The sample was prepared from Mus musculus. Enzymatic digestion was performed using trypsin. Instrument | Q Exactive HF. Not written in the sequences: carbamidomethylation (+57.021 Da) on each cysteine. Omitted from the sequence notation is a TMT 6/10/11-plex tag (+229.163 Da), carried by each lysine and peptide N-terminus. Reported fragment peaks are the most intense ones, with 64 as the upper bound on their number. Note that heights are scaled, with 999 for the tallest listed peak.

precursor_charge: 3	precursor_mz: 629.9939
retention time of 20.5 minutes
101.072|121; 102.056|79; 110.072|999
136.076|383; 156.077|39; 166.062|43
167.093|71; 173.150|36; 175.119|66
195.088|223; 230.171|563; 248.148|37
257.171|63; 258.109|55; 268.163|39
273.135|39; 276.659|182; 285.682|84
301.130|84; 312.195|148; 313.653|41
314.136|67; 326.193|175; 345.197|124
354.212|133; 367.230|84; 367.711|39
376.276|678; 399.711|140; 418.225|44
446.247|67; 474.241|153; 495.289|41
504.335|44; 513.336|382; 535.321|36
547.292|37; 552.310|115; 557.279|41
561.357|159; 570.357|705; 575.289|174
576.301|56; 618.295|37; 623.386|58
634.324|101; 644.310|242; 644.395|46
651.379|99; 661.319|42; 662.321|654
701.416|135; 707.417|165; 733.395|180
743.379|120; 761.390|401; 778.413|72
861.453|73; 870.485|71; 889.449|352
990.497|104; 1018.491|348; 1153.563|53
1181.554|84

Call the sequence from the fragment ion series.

The precursor, m/z 629.9939 with charge state 3+, has neutral mass 1886.960 Da.

Beginning at water plus a proton (19.018), read the y ions from the C-terminus:
y1 376.276: +357.258 = K(+229.16)
y2 513.336: +137.060 = H
y3 570.357: +57.021 = G
y4 707.417: +137.060 = H
y5 870.485: +163.068 = Y
From the end of the y ladder to the whole peptide (MH+): 1017.48 = a stretch that the mass alone does not identify

The b-ion series, read from the N-terminus, with a start of 1.007 (one proton):
b1 345.197: +344.190 = D with the terminal +229.16
b2 474.241: +129.044 = E
b3 575.289: +101.048 = T
b4 662.321: +87.032 = S
b5 761.390: +99.069 = V
b6 889.449: +128.059 = Q
b7 1018.491: +129.042 = E
b8 1181.554: +163.063 = Y

The peptide in the match is DETSVQEYHGHK, at 1886.953 Da by calculation.

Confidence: very high
Fragment matches: 376.28: y1, 513.34: y2, 257.17: y2 2+, 570.36: y3, 285.68: y3 2+, 707.42: y4, 354.21: y4 2+, 870.49: y5, 345.20: b1, 474.24: b2, 575.29: b3, 662.32: b4, 761.39: b5, 889.45: b6, 1018.49: b7, 1181.55: b8, 557.28: b3-H2O, 644.31: b4-H2O, 743.38: b5-H2O, 446.25: a2, 547.29: a3, 634.32: a4, 733.40: a5, 861.45: a6, 990.50: a7, 1153.56: a8, 167.09: int HG-CO, 195.09: int HG, 258.11: int QE, 273.14: int YH-CO, 301.13: int YH, 101.07: Q immonium, 102.06: E immonium, 110.07: H immonium, 136.08: Y immonium, 230.17: intact tag